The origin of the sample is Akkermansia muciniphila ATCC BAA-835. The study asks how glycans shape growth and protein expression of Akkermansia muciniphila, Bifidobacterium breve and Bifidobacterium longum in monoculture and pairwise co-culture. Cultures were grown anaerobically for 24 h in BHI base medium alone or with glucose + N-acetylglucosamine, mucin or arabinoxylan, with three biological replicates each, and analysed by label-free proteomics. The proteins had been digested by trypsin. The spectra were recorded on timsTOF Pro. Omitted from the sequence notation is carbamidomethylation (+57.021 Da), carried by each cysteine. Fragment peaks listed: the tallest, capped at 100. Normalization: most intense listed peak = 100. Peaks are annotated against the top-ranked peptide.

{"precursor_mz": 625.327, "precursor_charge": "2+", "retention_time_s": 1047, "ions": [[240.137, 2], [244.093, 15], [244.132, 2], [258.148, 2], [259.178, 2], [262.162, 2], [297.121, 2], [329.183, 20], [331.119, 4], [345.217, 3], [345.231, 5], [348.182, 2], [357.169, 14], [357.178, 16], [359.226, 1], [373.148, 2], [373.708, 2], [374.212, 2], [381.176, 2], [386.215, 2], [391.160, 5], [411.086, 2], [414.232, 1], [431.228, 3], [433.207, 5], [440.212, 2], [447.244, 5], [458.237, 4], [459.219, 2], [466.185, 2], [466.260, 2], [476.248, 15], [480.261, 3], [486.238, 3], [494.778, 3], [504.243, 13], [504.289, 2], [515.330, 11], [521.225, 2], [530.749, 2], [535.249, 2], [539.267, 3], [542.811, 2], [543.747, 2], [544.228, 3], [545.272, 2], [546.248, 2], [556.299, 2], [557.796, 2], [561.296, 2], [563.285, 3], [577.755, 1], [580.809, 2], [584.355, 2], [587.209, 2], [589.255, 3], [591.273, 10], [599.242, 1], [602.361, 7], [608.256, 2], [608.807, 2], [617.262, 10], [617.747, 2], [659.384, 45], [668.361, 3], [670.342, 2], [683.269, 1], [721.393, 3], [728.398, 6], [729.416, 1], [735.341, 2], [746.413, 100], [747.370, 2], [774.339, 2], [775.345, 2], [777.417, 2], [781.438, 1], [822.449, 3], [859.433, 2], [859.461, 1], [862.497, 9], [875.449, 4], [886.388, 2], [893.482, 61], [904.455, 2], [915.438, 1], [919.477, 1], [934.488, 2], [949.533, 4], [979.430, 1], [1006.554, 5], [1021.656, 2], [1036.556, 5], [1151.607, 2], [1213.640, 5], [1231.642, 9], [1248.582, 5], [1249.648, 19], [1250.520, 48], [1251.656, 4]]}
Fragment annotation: 515.33: y5 | 602.36: y6 +S | 659.38: y7 +G | 746.41: y8 +S | 373.71: y8(2+) | 893.48: y9 +F | 447.24: y9(2+) | 1006.55: y10 +L | 561.30: y11(2+) +D | 244.09: b3 +AGD | 357.18: b4 +L | 504.24: b5 +F | 591.27: b6 +S | 735.34: b8 +GS | 584.36: y6-H2O | 728.40: y8-H2O | 494.78: y10-H2O(2+) | 580.81: y12-H2O(2+) | 486.24: b5-H2O | 774.34: b9-H2O | 329.18: a4 | 476.25: a5 | 563.29: a6 | 1249.65: parent | 433.21: internal GDLF
Putative peptide: AGDLFSGSGIVAR
Reliability: 0.99
Mods: none; Molecular formula: C54H88N16O18; Explained intensity: 60%; Cleavages seen: 7 of 12; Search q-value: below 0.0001; Source protein: site-specific DNA-methyltransferase (adenine-specific) (Amuc_1905, B2UNK3); Position in protein: 44-56; Taxon: Akkermansia muciniphila